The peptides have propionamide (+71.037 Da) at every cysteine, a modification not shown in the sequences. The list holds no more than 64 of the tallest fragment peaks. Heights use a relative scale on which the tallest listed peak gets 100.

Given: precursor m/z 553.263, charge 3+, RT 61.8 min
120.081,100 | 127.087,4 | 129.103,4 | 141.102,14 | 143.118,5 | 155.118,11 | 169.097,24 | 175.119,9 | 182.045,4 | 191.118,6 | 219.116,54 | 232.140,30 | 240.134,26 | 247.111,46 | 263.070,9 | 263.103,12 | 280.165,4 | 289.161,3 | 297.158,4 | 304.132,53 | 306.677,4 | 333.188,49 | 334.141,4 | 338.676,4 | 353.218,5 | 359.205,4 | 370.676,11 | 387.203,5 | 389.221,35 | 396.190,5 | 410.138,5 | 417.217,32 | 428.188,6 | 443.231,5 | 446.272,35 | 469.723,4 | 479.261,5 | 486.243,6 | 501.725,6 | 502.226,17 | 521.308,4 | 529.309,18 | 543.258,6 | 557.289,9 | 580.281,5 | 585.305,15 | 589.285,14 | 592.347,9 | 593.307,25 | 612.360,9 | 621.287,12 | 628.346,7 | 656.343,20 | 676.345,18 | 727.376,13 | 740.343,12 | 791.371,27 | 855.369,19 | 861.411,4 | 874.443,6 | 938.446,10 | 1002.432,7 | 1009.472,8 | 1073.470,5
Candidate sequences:
* M(+15.99)VGIPAAFDM(+31.99)MLTGR, probability 65%
* M(+15.99)VGIPAAFDMM(+31.99)LTGR, probability 20%
The peaks do not settle the modification site.
Protein: enoyl-CoA hydratase (HADHA, A0A3Q1NDR1) | Protein's organism: Bos taurus
Peak labels (top candidate):
immonium F	120.081
int PA-28	141.102
int PA	169.097
y1	175.119
a2	219.116
y2	232.140
b3-64	240.134
b2	247.111
int FD	263.103
y5^2+	289.161
b3	304.132
y3	333.188
int AFD	334.141
b4-64	353.218
y6^2+	370.676
int PAAF	387.203
a4	389.221
b4	417.217
y7^2+	428.188
y4	446.272
y8^2+	501.725
int PAAFD	502.226
b6-64	521.308
b6	585.305
b7-64	592.347
y11^2+	621.287
a7	628.346
b7	656.343
y6	740.343
y7	855.369
y8	1002.432
y9	1073.470

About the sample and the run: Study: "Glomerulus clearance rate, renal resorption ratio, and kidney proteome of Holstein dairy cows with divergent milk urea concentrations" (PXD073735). Organism: Bos taurus. The peptides come from proteins digested with trypsin. The measurements were made on Q Exactive HF.